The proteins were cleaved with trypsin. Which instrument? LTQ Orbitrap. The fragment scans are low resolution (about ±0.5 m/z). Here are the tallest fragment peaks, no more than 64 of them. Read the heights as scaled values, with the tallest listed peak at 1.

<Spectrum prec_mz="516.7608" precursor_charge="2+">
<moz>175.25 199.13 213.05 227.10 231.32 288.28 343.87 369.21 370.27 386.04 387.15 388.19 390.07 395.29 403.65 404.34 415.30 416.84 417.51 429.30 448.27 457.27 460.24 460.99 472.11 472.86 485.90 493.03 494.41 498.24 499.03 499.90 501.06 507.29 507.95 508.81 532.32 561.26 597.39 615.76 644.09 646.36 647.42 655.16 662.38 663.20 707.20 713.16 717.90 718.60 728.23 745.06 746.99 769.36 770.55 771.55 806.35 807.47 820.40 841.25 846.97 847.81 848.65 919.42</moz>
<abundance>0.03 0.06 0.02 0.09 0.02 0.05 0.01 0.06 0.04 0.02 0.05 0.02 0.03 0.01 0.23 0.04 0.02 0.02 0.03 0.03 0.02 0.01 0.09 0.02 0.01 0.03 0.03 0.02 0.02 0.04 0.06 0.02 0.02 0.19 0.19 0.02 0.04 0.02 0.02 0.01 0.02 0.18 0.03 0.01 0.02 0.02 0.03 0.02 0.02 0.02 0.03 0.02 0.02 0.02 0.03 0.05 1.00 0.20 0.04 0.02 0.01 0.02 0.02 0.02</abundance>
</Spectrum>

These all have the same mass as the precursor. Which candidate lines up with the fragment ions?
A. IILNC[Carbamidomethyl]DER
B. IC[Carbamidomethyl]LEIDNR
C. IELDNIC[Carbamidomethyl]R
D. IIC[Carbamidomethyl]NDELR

D, sequence IIC[Carbamidomethyl]NDELR.

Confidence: confident
Marked peaks: 175.25 (y1); 199.13 (a2); 227.10 (b2); 288.28 (y2); 369.21 (b3-H2O); 387.15 (b3); 388.19 (b3 iso1); 403.65 (y6++); 460.24 (y7++); 507.95 (prec-H2O++); 532.32 (y4); 646.36 (y5); 647.42 (y5 iso1); 806.35 (y6); 807.47 (y6 iso1); 919.42 (y7)